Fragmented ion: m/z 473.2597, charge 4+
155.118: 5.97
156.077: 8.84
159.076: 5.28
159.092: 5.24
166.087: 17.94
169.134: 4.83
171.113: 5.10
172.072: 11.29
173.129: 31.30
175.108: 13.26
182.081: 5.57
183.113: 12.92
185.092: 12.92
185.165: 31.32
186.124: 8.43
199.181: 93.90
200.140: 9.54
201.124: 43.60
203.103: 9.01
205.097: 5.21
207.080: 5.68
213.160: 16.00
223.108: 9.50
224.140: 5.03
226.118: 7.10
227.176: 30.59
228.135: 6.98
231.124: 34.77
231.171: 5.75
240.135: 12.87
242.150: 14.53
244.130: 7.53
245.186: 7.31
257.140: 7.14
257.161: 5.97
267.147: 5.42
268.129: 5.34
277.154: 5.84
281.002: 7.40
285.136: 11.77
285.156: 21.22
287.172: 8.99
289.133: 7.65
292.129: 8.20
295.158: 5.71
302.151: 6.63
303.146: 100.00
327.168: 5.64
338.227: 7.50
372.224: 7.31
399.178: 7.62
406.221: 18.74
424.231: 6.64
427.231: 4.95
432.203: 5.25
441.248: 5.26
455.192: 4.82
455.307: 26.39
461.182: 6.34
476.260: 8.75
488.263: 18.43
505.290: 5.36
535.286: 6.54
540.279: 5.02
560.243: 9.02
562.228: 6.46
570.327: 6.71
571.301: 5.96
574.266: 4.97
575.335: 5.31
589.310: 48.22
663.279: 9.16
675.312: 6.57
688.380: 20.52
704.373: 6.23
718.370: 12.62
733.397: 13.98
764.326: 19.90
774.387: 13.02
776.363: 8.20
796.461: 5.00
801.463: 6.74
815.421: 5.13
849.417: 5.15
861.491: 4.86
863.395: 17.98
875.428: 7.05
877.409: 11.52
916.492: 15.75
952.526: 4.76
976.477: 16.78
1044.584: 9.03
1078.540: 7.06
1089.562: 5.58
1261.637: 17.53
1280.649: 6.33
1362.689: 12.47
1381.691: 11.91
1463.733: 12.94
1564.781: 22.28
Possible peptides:
1. IIVTTTGC[Carbamidomethyl]KDIVTGKHF (confidence 0.99)
PTMs: carbamidomethylation on C8 | Formula: C84H140N22O25S | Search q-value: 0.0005 | Protein match: Adenosylhomocysteinase (ahcy-1, P27604) | Organism: Caenorhabditis elegans | Termini: one end was not made by the enzyme | Residues whose order the peaks leave open: G7-C8, G14-K15
Fragment assignments:
  166.087 y1
  199.181 a2
  227.176 b2
  285.136 y2-H2O
  287.172 TGK internal
  295.158 y5(2+)
  303.146 y2
  424.231 TGKH internal
  461.182 GC[Carbamidomethyl]KD internal
  488.263 y4
  571.301 y5-H2O
  589.310 y5
  688.380 y6
  774.387 y14-NH3(2+)
  801.463 y7
  916.492 y8
  1044.584 y9
  1089.562 b10
  1261.637 y11
  1362.689 y12
  1463.733 y13
  1564.781 y14

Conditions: The sample was sourced from Caenorhabditis elegans. Recorded for this sample: strain: syp-4::ha(ie29); gfp::cosa-1(meIs8); genotype: HA-tagged SYP-4, GFP-tagged COSA-1; material: meiotic nuclei from germline; time: young adult (48 hours after L1); medium: peptone-enriched nematode growth medium with E. coli OP50; treatment: bait: anti-HA antibody (SYP-4::HA); extract: anti-HA immunoprecipitation, in-gel digestion. The proteins had been digested by chymotrypsin.